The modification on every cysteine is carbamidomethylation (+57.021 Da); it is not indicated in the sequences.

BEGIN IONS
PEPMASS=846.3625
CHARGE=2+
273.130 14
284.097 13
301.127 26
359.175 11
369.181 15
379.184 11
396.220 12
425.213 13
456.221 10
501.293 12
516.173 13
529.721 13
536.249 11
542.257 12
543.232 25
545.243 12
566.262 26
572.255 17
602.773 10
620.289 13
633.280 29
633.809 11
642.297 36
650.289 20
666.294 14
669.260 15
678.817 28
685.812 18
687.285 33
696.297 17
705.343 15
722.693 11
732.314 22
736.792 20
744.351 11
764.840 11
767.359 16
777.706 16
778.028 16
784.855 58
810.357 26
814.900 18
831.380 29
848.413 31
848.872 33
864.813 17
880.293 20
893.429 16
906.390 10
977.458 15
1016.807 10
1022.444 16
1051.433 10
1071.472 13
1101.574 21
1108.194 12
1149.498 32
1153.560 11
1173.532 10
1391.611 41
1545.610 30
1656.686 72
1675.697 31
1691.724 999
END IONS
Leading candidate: YHGNAGDSFTWHN[Deamidated]GK (70%); something else (30%)
Precursor neutral mass: 1690.710 Da
Ion assignments: 1691.724 precursor | 1391.611 y(13) | 642.297 y(5) | 687.285 b(12) 2+ | 1149.498 y(10) | 1545.610 b(14) | 301.127 b(2) | 543.232 b(5) | 696.297 y(13) 2+ | 977.458 y(8) | 273.130 a(2) | 764.840 y(14) 2+ | 456.221 y(4)

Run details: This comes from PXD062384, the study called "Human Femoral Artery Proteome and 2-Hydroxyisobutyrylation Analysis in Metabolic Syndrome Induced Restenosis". organism=Homo sapiens. For digestion, trypsin was used. MS/MS acquired on timsTOF Pro. Where isotope peaks gave a fragment's charge, it was converted to its singly charged m/z.